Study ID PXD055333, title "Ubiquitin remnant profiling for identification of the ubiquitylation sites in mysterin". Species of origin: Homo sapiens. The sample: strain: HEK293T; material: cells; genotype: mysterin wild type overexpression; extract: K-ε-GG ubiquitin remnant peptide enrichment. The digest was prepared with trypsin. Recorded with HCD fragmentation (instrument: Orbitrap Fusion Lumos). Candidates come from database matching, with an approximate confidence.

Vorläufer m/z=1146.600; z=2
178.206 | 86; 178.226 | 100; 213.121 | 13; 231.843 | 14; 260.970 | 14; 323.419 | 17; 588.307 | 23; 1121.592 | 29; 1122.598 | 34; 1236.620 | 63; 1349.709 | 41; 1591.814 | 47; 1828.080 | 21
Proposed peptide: TMLELLNQLDGFEATK(+114.04)NIK
Chance of being right: 85%
Competing matches: TMLELLNQLDGFEATKNIK(+114.04) (5%)
Formula: C100H166N26O33S
Matched intensity: 47%
Bonds covered: 5 of 18
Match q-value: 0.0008
Protein match: 26S proteasome regulatory subunit 8 (PSMC5, P62195)
Protein positions: 272-290
Precursor neutral mass: 2291.185 Da
Stretches of unproven order: T1-L5, N7-Q8, G11-K19
What each peak is (first sequence): 1236.620 [y(10)], 1591.814 [y(13)], 1349.709 [y(11)], 1122.598 [y(9) isotope], 1121.592 [y(9)], 588.307 [b(5)]